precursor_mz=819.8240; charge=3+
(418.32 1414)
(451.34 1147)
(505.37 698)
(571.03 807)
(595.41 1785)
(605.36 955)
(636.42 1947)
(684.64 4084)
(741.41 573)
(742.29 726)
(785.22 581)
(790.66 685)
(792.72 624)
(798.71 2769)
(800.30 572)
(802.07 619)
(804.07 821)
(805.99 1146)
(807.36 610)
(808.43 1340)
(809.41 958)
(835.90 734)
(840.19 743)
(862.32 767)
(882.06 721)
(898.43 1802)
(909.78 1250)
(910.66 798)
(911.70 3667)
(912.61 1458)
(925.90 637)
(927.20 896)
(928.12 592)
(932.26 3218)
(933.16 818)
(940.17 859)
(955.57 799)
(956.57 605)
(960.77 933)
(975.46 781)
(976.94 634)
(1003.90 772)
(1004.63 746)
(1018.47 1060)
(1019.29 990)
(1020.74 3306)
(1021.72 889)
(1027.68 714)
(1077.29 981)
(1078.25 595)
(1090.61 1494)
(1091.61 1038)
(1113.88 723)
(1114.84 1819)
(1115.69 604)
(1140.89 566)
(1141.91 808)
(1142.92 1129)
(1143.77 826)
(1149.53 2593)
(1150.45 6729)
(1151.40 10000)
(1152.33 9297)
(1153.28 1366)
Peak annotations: b1 at 418.32; y1 at 451.34; b2 at 505.37; y5++ at 571.03; y3 at 595.41; b3 at 636.42; y7++ at 684.64; y9++ at 798.71; y11++ at 911.70; b11++ at 932.26; b12++ at 960.77; b6 at 975.46; y13++ at 1020.74; y4 at 1027.68; b7 at 1090.61; b7 iso1 at 1091.61; y5 at 1140.89
Interpretation: (+304.21)-ISMPEIDLNLK(+304.21)GSK(+304.21) - 0.99
PTMs: a TMTpro tag on the N-terminus, a TMTpro tag on K11 and a TMTpro tag on K14
Mass error: +0.3 ppm
Matched intensity: 31%
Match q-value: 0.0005
Source protein: Neuroblast differentiation-associated protein AHNAK (AHNAK, Q09666)
Organism: Homo sapiens
Observed mass: 2456.450 Da
Residues the ladder does not order: P4-E5, L8-N9

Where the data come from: Taxonomy: Homo sapiens. The sample: strain: HEK293A; material: cells; extract: streptavidin pulldown of biotinylated proteins; multiplexed conditions: Galphaq(Q209L)-TurboID, Galphaq(wild type)-TurboID, TurboID-CaaX control. The protease used was trypsin. Instrument used: Orbitrap Fusion. Fragmentation used: CID. Low-resolution MS/MS; allow 0.5 m/z on fragment masses.